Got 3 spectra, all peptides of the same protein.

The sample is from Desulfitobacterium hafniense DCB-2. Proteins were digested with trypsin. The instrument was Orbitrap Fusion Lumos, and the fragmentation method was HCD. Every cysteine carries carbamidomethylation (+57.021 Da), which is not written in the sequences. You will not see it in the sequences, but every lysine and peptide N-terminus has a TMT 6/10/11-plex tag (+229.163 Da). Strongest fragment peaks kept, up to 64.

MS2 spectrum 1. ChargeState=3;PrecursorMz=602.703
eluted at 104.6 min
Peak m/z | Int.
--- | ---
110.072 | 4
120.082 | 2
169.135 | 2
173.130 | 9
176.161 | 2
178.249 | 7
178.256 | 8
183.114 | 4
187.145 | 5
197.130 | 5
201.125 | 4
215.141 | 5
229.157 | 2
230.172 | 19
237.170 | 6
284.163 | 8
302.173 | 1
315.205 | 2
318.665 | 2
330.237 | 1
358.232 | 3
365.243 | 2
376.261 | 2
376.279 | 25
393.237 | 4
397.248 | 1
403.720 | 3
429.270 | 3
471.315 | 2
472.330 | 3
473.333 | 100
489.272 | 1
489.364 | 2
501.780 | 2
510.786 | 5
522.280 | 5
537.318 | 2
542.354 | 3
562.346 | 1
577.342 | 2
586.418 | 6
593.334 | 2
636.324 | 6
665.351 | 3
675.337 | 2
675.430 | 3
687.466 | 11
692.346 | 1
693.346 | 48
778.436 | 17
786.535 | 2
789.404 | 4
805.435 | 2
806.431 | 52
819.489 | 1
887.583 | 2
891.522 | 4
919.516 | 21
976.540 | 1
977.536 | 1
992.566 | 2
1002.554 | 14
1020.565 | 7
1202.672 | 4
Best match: YENGLLTVTLPK, probability 0.99
Peak annotations: 173.13 int. TV-CO; 183.11 int. TV-H2O; 187.15 int. LT-CO; 197.13 int. LT-H2O; 201.13 int. TV; 215.14 int. LT; 230.17 tag ion; 237.17 y2++; 284.16 int. TVT-H2O; 302.17 int. TVT; 365.24 a1; 376.28 y1; 393.24 b1; 473.33 y2; 522.28 b2; 586.42 y3; 636.32 b3; 665.35 a4; 675.34 b4-H2O; 687.47 y4; 693.35 b4; 778.44 a5; 786.54 y5; 789.40 b5-NH3; 806.43 b5; 887.58 y6; 891.52 a6; 919.52 b6; 992.57 a7; 1002.55 b7-H2O; 1020.57 b7; 1202.67 b9-H2O

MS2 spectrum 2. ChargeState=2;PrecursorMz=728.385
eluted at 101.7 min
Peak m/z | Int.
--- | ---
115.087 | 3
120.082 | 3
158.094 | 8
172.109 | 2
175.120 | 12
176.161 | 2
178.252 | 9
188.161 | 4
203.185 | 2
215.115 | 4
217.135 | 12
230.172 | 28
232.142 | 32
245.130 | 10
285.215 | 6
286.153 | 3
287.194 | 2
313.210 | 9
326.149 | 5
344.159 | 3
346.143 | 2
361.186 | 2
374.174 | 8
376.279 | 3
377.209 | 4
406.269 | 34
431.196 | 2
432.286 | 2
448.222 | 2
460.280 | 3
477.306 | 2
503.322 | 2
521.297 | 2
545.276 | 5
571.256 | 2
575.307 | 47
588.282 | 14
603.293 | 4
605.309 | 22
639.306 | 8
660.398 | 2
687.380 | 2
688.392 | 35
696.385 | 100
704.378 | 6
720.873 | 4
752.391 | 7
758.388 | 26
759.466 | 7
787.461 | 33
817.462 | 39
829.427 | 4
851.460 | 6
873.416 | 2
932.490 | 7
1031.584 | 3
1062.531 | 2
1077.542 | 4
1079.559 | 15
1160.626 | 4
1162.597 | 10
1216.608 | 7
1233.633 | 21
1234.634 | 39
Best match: M[+15.9949]FDLVPFEGR, probability 0.99
Peak annotations: 120.08 imm. F; 158.09 y1-NH3; 175.12 y1; 215.12 y2-NH3; 230.17 tag ion; 232.14 y2; 344.16 y3-NH3; 361.19 y3; 374.17 int. PFE; 377.21 b1; 431.20 int. PFEG; 460.28 b2-CH4SO; 575.31 b3-CH4SO; 588.28 y5-NH3; 605.31 y5; 639.31 b3; 688.39 b4-CH4SO; 696.39 precursor-CH4SO++; 704.38 y6; 752.39 b4; 787.46 b5-CH4SO; 817.46 y7; 851.46 b5; 932.49 y8; 1031.58 b7-CH4SO; 1062.53 y9-NH3; 1079.56 y9; 1160.63 b8-CH4SO

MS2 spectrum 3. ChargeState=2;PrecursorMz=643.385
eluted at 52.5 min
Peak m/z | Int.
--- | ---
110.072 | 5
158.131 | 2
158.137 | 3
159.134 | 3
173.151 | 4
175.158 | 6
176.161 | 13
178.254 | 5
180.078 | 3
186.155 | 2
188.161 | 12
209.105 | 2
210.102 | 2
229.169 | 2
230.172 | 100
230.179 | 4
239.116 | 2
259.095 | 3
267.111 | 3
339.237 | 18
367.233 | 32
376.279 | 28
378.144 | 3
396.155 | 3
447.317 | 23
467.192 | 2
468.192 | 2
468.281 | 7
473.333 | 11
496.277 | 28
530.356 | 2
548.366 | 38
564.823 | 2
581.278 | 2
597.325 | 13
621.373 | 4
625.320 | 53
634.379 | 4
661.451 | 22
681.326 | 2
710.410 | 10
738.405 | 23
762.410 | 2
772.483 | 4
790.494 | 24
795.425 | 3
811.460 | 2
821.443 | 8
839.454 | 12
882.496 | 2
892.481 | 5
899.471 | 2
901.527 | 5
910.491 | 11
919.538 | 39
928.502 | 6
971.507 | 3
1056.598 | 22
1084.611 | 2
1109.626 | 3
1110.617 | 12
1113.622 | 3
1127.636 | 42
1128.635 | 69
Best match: HEEITAK, probability 0.99
Peak annotations: 110.07 imm. H; 230.17 tag ion; 259.10 int. EE; 339.24 a1; 367.23 b1; 376.28 y1; 447.32 y2; 468.28 a2; 496.28 b2; 530.36 y3-H2O; 548.37 y3; 597.33 a3; 625.32 b3; 634.38 precursor-H2O++; 661.45 y4; 710.41 a4; 738.41 b4; 772.48 y5-H2O; 790.49 y5; 811.46 a5; 821.44 b5-H2O; 839.45 b5; 882.50 a6; 892.48 b6-H2O; 901.53 y6-H2O; 910.49 b6; 919.54 y6

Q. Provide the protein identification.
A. Heat shock protein Hsp20 (Dhaf_1695, B8FPS7).

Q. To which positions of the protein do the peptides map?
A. MFDLVPFEGR (1-10), HEEITAK (119-125), YENGLLTVTLPK (126-137).

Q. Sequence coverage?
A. Of the 151 residues in the protein, the peptides cover 29, or 19%.